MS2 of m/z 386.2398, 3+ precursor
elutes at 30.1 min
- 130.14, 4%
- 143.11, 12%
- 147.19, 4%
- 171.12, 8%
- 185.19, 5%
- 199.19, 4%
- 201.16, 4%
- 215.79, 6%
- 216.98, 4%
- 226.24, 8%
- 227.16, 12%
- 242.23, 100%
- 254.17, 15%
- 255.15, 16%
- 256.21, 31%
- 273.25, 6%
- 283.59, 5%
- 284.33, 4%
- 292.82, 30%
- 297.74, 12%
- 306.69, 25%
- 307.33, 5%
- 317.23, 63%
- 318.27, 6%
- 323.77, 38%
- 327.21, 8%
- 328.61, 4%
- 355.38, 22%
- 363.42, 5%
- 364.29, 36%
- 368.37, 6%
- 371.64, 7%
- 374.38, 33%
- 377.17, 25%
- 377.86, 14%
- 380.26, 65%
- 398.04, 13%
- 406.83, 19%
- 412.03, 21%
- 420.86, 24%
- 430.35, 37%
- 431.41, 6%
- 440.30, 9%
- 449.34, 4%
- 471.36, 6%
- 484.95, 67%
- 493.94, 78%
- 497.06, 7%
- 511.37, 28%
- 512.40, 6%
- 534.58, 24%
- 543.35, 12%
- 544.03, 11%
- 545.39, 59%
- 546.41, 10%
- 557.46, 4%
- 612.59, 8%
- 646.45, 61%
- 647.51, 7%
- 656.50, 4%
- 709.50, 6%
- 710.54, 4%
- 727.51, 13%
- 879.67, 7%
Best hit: AVRALTDLGIK
Certainty: near certain
Lower-ranked matches: -
Mods: none | Molecular formula: C51H93N15O15 | Bond coverage: 9 of 10 | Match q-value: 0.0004 | Source protein: Transaldolase (tal, P19669) | Position in protein: 94-104 | Species: Bacillus subtilis
Peaks accounted for:
147.19  y1
317.23  y3
430.35  y4
215.79  y4 2+
545.39  y5
273.25  y5 2+
646.45  y6
323.77  y6 2+
493.94  y9 2+
543.35  y10 2+
171.12  b2
327.21  b3
511.37  b5
256.21  b5 2+
306.69  b6 2+
727.51  b7
364.29  b7 2+
420.86  b8 2+
449.34  b9 2+
130.14  y1-NH3
242.23  y2-H2O
406.83  y8-H2O 2+
534.58  y10-H2O 2+
297.74  b6-H2O 2+
709.50  b7-H2O
355.38  b7-H2O 2+
412.03  b8-H2O 2+
440.30  b9-H2O 2+
143.11  a2
431.41  y4 iso1
512.40  b5 iso1
546.41  y5 iso1
647.51  y6 iso1
710.54  b7-H2O iso1

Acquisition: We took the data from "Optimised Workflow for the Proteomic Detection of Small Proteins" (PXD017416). Sample: Bacillus subtilis subsp. subtilis str. 168. The sample: strain: 168 trp+; material: cells (intracellular proteins); extract: Lys-C digest; method: LTQ Orbitrap Elite, CID. Ion dissociation was performed by CID. Expect fragment mass errors of up to 0.5 m/z.